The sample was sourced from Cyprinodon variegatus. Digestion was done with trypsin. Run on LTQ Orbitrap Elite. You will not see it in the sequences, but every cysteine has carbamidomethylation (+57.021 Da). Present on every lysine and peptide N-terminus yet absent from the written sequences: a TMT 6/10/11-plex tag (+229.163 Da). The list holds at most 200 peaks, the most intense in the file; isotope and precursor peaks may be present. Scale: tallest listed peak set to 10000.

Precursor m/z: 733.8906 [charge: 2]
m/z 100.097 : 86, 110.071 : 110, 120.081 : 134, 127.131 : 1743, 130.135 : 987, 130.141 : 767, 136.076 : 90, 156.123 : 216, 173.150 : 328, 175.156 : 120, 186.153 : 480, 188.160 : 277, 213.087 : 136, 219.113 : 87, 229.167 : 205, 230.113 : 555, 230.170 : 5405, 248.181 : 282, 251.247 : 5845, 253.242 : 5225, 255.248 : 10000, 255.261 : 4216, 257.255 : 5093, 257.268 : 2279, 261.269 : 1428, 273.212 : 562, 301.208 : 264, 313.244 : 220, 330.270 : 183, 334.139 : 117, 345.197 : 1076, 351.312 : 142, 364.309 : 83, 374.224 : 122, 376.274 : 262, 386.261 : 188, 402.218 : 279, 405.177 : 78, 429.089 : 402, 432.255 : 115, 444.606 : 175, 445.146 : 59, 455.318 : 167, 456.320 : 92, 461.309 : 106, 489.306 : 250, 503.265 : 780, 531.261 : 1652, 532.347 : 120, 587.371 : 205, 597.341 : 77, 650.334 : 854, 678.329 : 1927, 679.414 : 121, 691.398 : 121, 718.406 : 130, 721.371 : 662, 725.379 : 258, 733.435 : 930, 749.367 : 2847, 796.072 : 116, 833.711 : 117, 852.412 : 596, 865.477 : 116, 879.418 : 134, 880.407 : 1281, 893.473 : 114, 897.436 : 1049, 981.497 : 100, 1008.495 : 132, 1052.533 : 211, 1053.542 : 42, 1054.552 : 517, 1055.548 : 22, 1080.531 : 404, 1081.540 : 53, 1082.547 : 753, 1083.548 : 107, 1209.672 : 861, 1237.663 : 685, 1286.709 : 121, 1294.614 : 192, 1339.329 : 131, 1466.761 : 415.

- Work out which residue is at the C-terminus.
  Residue: asparagine (N).

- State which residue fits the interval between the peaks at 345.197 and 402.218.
  The difference is 57.021, which corresponds to glycine (G), residue mass 57.021.

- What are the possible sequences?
  DGEFAMKPN (prob. 0.99)

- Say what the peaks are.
  230.170 intact tag | 749.367 b5+ | 678.329 b4+ | 127.131 tag reporter | 531.261 b3+ | 880.407 b6+ | 345.197 b1+ | 130.135 tag reporter | 1209.672 a7+ | 650.334 a4+ | 503.265 a3+ | 130.141 tag reporter | 1237.663 b7+ | 721.371 a5+ | 852.412 a6+ | 230.113 y2+ | 1466.761 prec+ | 402.218 b2+ | 725.379 prec-NH3++ | 587.371 y3+ | 213.087 y2-NH3+ | 120.081 F immonium | 718.406 y4+ | 374.224 a2+